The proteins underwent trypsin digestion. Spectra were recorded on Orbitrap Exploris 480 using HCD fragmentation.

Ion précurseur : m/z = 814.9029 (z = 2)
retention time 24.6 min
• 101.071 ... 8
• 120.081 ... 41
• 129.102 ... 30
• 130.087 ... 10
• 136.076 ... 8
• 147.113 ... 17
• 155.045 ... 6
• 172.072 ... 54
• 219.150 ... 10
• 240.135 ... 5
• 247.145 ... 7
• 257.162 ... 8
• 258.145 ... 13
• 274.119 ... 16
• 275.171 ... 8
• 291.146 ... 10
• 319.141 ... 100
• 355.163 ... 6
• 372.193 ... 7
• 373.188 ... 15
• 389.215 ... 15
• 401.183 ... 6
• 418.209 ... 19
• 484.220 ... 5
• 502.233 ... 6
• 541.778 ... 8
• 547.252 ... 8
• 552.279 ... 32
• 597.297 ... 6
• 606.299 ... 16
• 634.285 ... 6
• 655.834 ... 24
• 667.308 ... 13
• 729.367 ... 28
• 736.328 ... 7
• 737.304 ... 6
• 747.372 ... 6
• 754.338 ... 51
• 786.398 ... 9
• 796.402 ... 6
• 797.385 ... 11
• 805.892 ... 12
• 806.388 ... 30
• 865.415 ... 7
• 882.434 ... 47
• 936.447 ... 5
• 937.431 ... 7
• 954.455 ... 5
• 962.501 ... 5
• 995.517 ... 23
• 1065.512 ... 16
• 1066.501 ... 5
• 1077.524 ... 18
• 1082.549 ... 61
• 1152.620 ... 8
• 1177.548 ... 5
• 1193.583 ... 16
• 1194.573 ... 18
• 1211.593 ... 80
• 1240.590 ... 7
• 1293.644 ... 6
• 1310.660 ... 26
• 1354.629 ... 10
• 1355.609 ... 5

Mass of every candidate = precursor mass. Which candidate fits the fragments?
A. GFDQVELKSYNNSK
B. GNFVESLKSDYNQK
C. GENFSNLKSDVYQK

The answer is B. Per candidate, the matched b and y ions number 5 for A, 26 for B and 4 for C.

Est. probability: 99%
Peak labels:
101.071: imm. Q
120.081: imm. F
129.102: y1-H2O
130.087: y1-NH3
136.076: imm. Y
147.113: y1
155.045: b2-NH3
172.072: b2
219.150: int FV-CO
247.145: int FV
257.162: y2-H2O
258.145: y2-NH3
275.171: y2
291.146: a3
319.141: b3
389.215: y3
401.183: b4-NH3
418.209: b4
541.778: y9++
547.252: b5
552.279: y4
597.297: y10-H2O++
606.299: y10++
634.285: b6
655.834: y11++
667.308: y5
729.367: y12++
736.328: y6-H2O
747.372: b7
754.338: y6
786.398: y13++
805.892: p-H2O++
806.388: p-NH3++
882.434: y7
962.501: b9
995.517: y8
1077.524: b10
1082.549: y9
1193.583: y10-H2O
1194.573: y10-NH3
1211.593: y10
1240.590: b11
1293.644: y11-NH3
1310.660: y11
1354.629: b12